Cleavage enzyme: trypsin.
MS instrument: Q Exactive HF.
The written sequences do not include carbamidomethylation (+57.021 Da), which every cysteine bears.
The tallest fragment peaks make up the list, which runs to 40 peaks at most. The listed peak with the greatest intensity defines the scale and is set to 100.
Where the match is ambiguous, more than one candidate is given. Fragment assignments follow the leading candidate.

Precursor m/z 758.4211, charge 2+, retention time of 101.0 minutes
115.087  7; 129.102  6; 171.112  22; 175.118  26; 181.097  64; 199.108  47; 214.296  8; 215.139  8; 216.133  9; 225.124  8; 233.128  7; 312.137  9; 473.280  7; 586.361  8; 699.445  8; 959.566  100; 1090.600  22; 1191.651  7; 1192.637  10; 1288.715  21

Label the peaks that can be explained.
ion	m/z
y1	175.118
y4	473.280
y5	586.361
y6	699.445
y8	959.566
y9	1090.600
y10	1191.651
y11	1288.715
internal LG	171.112
internal PT-H2O	181.097
internal PT	199.108

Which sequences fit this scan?
1. AGVPTMPYLLLGQR | 0.99

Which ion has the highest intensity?
The ion y8 accounts for m/z 959.566: the last 8 residues (PYLLLGQR), charge 1+.

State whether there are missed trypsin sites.
No missed sites.

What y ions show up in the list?
y1, y4, y5, y6, y8, y9, y10 and y11.